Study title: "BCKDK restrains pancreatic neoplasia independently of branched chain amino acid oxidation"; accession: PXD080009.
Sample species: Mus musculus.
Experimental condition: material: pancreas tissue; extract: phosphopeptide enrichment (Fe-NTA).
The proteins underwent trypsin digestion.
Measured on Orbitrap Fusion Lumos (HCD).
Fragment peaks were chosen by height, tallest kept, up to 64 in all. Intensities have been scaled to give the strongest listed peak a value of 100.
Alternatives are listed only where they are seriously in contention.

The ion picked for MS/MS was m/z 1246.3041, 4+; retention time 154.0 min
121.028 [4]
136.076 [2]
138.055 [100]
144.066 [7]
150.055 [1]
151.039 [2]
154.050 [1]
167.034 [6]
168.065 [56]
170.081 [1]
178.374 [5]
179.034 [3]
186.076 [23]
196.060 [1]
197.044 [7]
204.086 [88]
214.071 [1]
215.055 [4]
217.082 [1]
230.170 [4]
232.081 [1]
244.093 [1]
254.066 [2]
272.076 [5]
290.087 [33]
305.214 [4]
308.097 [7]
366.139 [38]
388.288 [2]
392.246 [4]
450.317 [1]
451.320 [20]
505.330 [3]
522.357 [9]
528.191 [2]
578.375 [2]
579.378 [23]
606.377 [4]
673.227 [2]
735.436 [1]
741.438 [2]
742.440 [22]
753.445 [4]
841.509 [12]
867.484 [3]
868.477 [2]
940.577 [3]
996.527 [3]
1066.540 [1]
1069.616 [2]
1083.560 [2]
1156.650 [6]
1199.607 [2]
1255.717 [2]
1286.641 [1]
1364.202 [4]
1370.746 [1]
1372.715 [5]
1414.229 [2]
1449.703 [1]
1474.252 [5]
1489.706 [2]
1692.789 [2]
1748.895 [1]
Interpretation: (tmtpro)-SLTFN(HexNAc4Hex5NeuGc2)ESYQDVSEVVYGAK(tmtpro) at M+1
Estimated confidence: probable
PTMs: a TMTpro tag on the N-terminus, an N-glycan of composition HexNAc4Hex5NeuGc2 on N5 and a TMTpro tag on K19; Calculated mass: 4980.1824 Da; Intensity explained: 87%; Backbone bonds with an ion: 17 of 18; Source protein: Antithrombin-III (Serpinc1, P32261); Position in protein: 184-202; Species: Mus musculus; Residues the ladder does not order: Y8-Q9
Identified fragments: ox HexNAc fragment at 138.055 | ox HexNAc at 204.086 | ox HexNAc-2H2O at 168.065 | ox HexHexNAc at 366.139 | ox NeuGc-H2O at 290.087 | ox HexNAc-H2O at 186.076 | y_3 at 579.378 | y_4 at 742.440 | y_1 at 451.320 | y_5 at 841.509 | y_2 at 522.357 | ox NeuGc at 308.097 | ox HexNAc fragment at 144.066 | y_8 at 1156.650 | Y1^2+ at 1474.252 | Y0^2+ at 1372.715 | b_3 at 606.377 | b_4 at 753.445 | b_1 at 392.246 | intact tag at 305.214 | b_2 at 505.330 | y_6 at 940.577 | b_6 at 996.527 | b_5 at 867.484 | b_7 at 1083.560 | b_10 at 1489.706 | y_9 at 1255.717 | Imm-Y at 136.076 | ox Hex2HexNAc at 528.191 | y_7 at 1069.616 | y_10 at 1370.746 | ES internal at 217.082 | NE internal at 244.093 | b_4-18 at 735.436 | y_13 at 1748.895 | b_7-17 at 1066.540